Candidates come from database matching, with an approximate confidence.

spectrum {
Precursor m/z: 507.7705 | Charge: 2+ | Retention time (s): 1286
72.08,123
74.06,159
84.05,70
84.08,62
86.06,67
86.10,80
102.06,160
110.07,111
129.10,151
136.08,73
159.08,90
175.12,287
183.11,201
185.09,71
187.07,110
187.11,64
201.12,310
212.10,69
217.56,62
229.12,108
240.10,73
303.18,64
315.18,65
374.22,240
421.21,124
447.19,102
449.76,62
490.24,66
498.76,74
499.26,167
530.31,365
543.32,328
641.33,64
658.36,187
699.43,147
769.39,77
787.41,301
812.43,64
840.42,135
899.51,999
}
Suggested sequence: QVEQGVAQR, probability 0.99
Monoisotopic mass: 1013.5254 Da | Mass error: +1.0 ppm | Matched intensity: 39% | Backbone bonds with an ion: 6 of 8 | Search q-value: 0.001 | From protein: 3'-5' exoribonuclease HELZ2 (HELZ2, Q9BYK8) | Protein positions: 1197-1205 | Observed mass: 1013.526 Da | Stretches of unproven order: Q1-V2, G5-V6
Fragment assignments: immonium V (72.08) | immonium E-H2O (84.05) | immonium E (102.06) | y1 (175.12) | y2 (303.18) | y3 (374.22) | parent-H2O 2+ (498.76) | parent-NH3 2+ (499.26) | y5 (530.31) | b6 (641.33) | y6 (658.36) | y7-H2O (769.39) | y7 (787.41) | a8 (812.43) | b8 (840.42)

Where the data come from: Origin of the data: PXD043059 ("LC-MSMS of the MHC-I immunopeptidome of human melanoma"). This one is from Homo sapiens. Conditions of this sample: extract: MHC class I immunoprecipitated peptides. Prep note: protease digestion skipped. The experiment used orbitrap as its mass spectrometer.